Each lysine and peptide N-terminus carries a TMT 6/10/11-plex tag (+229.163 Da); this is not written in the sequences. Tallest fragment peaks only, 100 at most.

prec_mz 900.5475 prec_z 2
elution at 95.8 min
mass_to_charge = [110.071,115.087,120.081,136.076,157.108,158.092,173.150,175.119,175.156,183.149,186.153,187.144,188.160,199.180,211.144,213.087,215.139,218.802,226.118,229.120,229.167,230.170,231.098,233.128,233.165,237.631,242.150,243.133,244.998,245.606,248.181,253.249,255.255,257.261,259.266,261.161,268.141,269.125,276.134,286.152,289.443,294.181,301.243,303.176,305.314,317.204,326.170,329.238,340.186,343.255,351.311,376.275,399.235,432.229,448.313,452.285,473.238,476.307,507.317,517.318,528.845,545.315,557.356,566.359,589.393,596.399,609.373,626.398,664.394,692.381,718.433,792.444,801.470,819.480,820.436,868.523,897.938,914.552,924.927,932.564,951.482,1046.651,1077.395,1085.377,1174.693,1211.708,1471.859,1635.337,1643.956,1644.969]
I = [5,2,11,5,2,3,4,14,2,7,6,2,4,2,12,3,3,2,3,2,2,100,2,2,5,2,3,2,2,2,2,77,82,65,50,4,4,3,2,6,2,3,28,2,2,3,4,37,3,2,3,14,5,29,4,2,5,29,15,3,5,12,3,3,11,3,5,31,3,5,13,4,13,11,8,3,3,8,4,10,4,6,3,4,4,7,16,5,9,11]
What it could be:
1) VFIETILEPLIQR (prob. 99%)
Mods: only the fixed ones
Elemental formula: C82[13C]4H143N18[15N]O22
Monoisotopic mass: 1799.0760 Da
Precursor error: +2.5 ppm
Explained intensity: 41%
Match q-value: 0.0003
Neutral mass: 1799.080 Da
Stretches of unproven order: L7-E8, P9-I11
Labelled peaks: 120.081 F immonium, 157.108 y1-H2O, 158.092 y1-NH3, 175.119 y1, 230.170 whole tag, 286.152 y2-NH3, 301.243 a1, 303.176 y2, 329.238 b1, 340.186 int. LEP, 399.235 y3-NH3, 448.313 a2, 452.285 int. PLIQ, 476.307 b2, 589.393 b3, 609.373 y5-NH3, 626.398 y5, 718.433 b4, 801.470 b5-H2O, 819.480 b5, 868.523 y7, 914.552 b6-H2O, 932.564 b6, 1174.693 b8, 1211.708 y10, 1471.859 y12

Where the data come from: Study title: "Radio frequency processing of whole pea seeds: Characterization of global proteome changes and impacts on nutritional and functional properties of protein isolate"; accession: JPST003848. Sample organism: Lathyrus oleraceus subsp. oleraceus. For digestion, trypsin was used. Measurements were performed with Q Exactive as the instrument.